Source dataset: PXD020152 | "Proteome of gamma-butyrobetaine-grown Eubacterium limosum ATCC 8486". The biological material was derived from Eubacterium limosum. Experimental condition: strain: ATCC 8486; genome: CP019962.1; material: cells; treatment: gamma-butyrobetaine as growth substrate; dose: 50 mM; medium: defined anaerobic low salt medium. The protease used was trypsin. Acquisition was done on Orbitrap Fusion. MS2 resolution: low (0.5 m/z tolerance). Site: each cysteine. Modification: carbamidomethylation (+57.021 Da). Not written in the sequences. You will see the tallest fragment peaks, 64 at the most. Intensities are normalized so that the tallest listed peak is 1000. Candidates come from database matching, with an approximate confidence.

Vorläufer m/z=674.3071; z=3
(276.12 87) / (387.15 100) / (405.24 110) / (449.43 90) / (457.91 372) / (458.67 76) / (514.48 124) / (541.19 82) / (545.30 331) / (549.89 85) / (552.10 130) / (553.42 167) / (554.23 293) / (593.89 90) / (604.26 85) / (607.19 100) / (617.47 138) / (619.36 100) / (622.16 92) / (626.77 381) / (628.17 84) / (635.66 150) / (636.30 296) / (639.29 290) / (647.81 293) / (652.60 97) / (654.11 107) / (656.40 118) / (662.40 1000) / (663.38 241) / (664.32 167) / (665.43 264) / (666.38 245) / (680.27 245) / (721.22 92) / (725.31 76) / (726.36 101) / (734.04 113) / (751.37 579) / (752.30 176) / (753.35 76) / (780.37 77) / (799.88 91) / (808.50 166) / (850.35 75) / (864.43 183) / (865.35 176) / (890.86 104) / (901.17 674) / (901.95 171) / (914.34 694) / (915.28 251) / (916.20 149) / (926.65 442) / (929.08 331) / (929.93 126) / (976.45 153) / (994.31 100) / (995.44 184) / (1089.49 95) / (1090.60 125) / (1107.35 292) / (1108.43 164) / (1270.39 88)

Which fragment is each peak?
276.12 -> y2+ +EK, 405.24 -> y3+ +E, 552.10 -> y4+ +F, 680.27 -> y5+ +Q, 751.37 -> y6+ +A, 914.34 -> y7+ +Y, 457.91 -> y7++, 514.48 -> y8++ +L, 549.89 -> y9++ +A, 607.19 -> y10++ +D, 721.22 -> y12++ +DI, 850.35 -> y14++ +EE, 901.17 -> y15++ +T, 994.31 -> b9+, 1107.35 -> b10+ +L, 554.23 -> b10++, 1270.39 -> b11+ +Y, 635.66 -> b11++, 387.15 -> y3-H2O+, 545.30 -> b10-H2O++, 626.77 -> b11-H2O++, 662.40 -> b12-H2O++, 726.36 -> b13-H2O++, 799.88 -> b14-H2O++, 864.43 -> b15-H2O++, 929.08 -> b16-H2O++, 780.37 -> a7+, 752.30 -> y6+ M+1, 915.28 -> y7+ M+1, 1108.43 -> b10+ M+1

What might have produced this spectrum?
{"GYTEEDIDALYAQFEEK": 0.99}

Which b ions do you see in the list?
b9, b10 and b11.